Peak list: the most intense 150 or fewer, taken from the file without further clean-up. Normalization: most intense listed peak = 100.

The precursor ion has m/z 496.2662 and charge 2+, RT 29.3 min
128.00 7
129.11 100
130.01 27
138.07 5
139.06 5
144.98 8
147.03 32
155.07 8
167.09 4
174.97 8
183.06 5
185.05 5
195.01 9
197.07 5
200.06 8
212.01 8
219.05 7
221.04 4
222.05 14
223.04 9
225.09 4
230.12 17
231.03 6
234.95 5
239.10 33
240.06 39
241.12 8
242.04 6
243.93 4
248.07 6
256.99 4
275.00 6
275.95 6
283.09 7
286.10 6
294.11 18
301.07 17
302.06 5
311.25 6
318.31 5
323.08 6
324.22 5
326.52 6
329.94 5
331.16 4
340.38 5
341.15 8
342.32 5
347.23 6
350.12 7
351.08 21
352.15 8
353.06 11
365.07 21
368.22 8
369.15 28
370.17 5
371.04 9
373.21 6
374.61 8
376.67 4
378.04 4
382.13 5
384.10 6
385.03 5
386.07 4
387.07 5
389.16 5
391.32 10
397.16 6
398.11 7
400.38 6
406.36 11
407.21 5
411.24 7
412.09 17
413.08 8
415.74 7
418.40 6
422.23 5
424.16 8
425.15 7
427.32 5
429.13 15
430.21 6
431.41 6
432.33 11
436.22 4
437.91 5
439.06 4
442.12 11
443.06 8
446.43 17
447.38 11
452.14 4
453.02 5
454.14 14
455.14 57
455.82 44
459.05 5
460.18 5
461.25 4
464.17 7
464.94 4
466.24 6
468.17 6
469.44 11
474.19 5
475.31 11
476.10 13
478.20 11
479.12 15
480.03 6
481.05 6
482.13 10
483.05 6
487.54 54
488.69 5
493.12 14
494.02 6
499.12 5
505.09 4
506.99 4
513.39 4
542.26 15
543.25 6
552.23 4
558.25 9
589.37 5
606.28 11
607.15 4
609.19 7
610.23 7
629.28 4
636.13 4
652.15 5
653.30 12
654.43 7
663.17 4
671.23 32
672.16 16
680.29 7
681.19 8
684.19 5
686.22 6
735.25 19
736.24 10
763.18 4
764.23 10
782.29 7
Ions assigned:
147.03 y1
239.10 b2-H2O
240.06 b2-NH3
256.99 b2
294.11 y2
365.07 y3
368.22 y6 2+ or b3-H2O
369.15 b3-NH3
370.17 b3-NH3 isotope
432.33 y7 2+
476.10 y4-NH3
482.13 b4-NH3
487.54 precursor-H2O 2+
493.12 y4
494.02 y4 isotope
499.12 b4
606.28 y5
607.15 y5 isotope
609.19 b5-H2O
610.23 b5-NH3
680.29 b6-H2O
735.25 y6
736.24 y6 isotope
Shortlist: {"QKEIQAM(ox)K": 0.99}
Elemental formula: C41H74N12O14S
Mass error: +1.0 ppm
Bonds covered: 7 of 7
From protein: Spectrin alpha chain, erythrocytic 1 (SPTA1, P02549)
Precursor neutral mass: 990.518 Da
Order not fixed by the main ion series: none

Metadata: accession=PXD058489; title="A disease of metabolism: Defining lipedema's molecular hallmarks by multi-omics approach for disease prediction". The sample was prepared from Homo sapiens. Recorded for this sample: run type: fraction series; material: subcutaneous adipose tissue; fraction: gel slice 1. Protein cleavage by trypsin. Run on Orbitrap Fusion Lumos. Fragment masses are of low resolution, good to about 0.5 m/z.